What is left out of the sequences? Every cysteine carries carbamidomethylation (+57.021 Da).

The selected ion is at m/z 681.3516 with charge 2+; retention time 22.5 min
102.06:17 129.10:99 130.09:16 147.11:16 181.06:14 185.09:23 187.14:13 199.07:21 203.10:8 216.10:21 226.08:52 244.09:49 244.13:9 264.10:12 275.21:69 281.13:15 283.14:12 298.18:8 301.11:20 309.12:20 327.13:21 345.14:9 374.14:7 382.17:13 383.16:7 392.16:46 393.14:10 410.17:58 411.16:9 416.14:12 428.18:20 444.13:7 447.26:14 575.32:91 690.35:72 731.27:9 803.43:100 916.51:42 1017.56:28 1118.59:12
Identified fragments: y1+ +K (147.11); y2+ +K (275.21); y4+ +GD (447.26); y6+ +GA (575.32); y7+ +D (690.35); y8+ +I (803.43); y9+ +I (916.51); y10+ +T (1017.56); b2+ +EN (244.09); b3+ +T (345.14); y1-H2O+ (129.10); y1-NH3+ (130.09); b2-H2O+ (226.08); b3-H2O+ (327.13); b4-H2O+ (428.18); a1+ (102.06); a2+ (216.10); TT-H2O internal (185.09); TT internal (203.10); DK internal (244.13); DGAG internal (301.11)
Top candidate: ENTTIIDGAGDKK, 99%
Elemental formula: C56H96N16O23 | Monoisotopic mass: 1360.6834 Da | Error: +3.8 ppm | Explained intensity: 72% | Cleavages seen: 9 of 12 | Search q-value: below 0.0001 | Order taken from the database: E1-N2, G8-A9, G10-D11

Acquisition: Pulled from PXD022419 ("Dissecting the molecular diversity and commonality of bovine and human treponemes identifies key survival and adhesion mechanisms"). Experimental condition: material: cell pellet. Proteolytic enzyme: trypsin. MS used: Q Exactive.